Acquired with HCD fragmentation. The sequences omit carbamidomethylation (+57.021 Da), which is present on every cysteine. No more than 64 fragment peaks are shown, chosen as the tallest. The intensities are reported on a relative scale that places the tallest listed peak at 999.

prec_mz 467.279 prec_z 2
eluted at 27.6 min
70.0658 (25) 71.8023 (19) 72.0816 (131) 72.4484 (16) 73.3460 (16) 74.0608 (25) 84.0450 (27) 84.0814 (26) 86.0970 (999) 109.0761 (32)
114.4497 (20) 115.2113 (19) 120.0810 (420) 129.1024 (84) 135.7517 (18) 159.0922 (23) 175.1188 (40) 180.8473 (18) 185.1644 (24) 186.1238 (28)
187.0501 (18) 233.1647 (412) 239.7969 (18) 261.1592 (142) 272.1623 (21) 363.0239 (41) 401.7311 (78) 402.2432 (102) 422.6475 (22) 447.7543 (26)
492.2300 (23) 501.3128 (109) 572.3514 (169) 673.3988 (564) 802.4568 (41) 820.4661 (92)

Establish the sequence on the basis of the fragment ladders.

Precursor record: m/z 467.279 | charge 2+ | neutral mass 932.543 Da.

The y ions, taken from the C-terminus, build up from water plus a proton (19.018):
y1 175.1188: +156.1010 = R
y3 402.2432: +227.1244 = maybe A + R, or L/I + N, or Q + V; order not shown
y4 501.3128: +99.0696 = V
y5 572.3514: +71.0386 = A
y6 673.3988: +101.0474 = T
y7 820.4661: +147.0673 = F
Remaining mass between the last y ion and MH+: 113.08 = L/I

From these steps alone: LFTAV[227.1244]R. I and L are not distinguished.

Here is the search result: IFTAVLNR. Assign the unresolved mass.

Gap 227.1244 -> LN (227.127)
Calculated mass 932.544 Da; observed 932.543 Da.

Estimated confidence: high, 99%
Ion assignments: 72.0816 imm. V | 74.0608 imm. T | 86.0970 imm. L/I | 120.0810 imm. F | 175.1188 y1+ | 233.1647 a2+ | 261.1592 b2+ | 272.1623 internal TAV | 401.7311 y7-H2O++ | 402.2432 y3+ | 501.3128 y4+ | 572.3514 y5+ | 673.3988 y6+ | 802.4568 y7-H2O+ | 820.4661 y7+